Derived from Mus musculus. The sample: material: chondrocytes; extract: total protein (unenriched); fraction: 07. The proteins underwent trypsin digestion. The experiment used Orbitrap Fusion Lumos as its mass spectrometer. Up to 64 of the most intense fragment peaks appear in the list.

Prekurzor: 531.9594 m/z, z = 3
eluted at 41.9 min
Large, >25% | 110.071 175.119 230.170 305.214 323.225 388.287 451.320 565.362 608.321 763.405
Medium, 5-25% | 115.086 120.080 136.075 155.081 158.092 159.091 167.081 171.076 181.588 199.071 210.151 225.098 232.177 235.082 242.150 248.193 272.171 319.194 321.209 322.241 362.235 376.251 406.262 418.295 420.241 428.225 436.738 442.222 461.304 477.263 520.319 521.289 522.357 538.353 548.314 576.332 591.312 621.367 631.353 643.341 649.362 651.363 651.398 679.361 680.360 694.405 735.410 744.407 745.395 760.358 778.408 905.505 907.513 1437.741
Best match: [TMTpro]-GWTNHENK[TMTpro] [high, 99%]
PTMs: a TMTpro tag on the N-terminus and a TMTpro tag on K8; Molecular formula: C58[13C]14H110N16[15N]4O20; Mass error: +0.5 ppm; Intensity explained: 45%; Bonds covered: 7 of 7; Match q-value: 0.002; Protein match: Ubiquitin-conjugating enzyme E2 variant 3 (Uevld, Q3U1V6); Location: 173-180; Precursor neutral mass: 1592.856 Da; Stretches of unproven order: none
Fragment ions: 110.071 [Imm-H] | 159.091 [Imm-W] | 305.214 [cleaved tag] | 362.235 [b1] | 442.222 [b5-NH3++] | 451.320 [y1] | 520.319 [a2] | 548.314 [b2] | 565.362 [y2] | 621.367 [a3] | 631.353 [b3-H2O] | 649.362 [b3] | 694.405 [y3] | 735.410 [a4] | 745.395 [b4-H2O] | 763.405 [b4]